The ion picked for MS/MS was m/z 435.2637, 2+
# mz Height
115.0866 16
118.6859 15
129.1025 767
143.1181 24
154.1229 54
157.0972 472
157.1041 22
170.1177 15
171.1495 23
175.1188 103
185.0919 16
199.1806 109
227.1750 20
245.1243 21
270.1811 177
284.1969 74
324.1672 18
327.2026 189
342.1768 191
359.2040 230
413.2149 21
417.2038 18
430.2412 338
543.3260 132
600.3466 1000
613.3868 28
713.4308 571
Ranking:
1) (carb)-ILGLAPSR, 0.90
Modifications: carbamylation on the N-terminus | Molecular formula: C38H68N12O11 | Mass error: -0.2 ppm | Bonds covered: 6 of 7 | From protein: Calcium load-activated calcium channel (Tmco1, Q921L3) | Residues: 161-168 | Taxon: Mus musculus | Precursor neutral mass: 868.513 Da
Ions assigned: a1 (129.1025), b1 (157.0972), y1 (175.1188), internal PS (185.0919), y2-NH3 (245.1243), b2 (270.1811), internal LGL (284.1969), b3 (327.2026), y3-NH3 (342.1768), y3 (359.2040), y4-NH3 (413.2149), y4 (430.2412), y5 (543.3260), y6 (600.3466), y7 (713.4308)

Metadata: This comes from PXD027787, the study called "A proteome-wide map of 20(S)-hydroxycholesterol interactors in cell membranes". The material is from Mus musculus. The sample: strain: NIH3T3; material: cell lysate; extract: biotinylated 20(S)-hydroxycholesterol probe pulldown. Peptides were generated by digestion with trypsin. MS2 fragmentation method: HCD.